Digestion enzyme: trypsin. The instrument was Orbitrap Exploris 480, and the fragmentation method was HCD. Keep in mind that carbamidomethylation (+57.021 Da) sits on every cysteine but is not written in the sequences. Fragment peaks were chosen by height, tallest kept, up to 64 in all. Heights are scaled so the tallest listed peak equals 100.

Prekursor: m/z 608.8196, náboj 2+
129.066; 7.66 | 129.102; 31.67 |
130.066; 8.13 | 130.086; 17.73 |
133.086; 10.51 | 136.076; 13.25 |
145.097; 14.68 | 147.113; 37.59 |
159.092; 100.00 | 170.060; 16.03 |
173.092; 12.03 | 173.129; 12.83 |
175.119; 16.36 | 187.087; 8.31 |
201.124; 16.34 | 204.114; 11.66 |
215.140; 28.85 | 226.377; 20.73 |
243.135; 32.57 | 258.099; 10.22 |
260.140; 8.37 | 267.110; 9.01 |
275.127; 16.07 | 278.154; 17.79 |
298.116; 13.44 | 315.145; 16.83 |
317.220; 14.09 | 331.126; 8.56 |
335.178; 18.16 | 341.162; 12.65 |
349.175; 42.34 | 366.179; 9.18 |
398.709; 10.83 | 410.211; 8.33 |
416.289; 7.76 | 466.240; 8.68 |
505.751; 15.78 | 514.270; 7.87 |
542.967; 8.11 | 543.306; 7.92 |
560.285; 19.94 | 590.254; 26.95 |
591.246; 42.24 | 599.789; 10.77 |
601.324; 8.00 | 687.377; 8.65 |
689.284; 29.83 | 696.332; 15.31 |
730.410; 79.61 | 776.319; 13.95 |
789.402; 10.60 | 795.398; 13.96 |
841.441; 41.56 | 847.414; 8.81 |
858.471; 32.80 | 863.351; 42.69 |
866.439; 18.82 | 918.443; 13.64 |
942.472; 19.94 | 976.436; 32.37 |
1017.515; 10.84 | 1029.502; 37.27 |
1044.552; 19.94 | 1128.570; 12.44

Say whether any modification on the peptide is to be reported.
No.

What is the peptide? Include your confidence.
ATWQGQEVAVK
Chance of being right: 99%
Also possible: none found

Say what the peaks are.
y1-H2O 129.102
y1-NH3 130.086
a2 145.097
y1 147.113
imm(W) 159.092
b2 173.092
y3 317.220
b3-H2O 341.162
y4 416.289
y9-NH3^2+ 514.270
y7 730.410
y8-NH3 841.441
y8 858.471
y9 1044.552
y10-NH3 1128.570
Looks chimeric with: IEISSPCCPR, 2+, precursor 609.78. Ions: y1 175.119, b2 243.135, y5 689.284, y6 776.319, y7 863.351, y8 976.436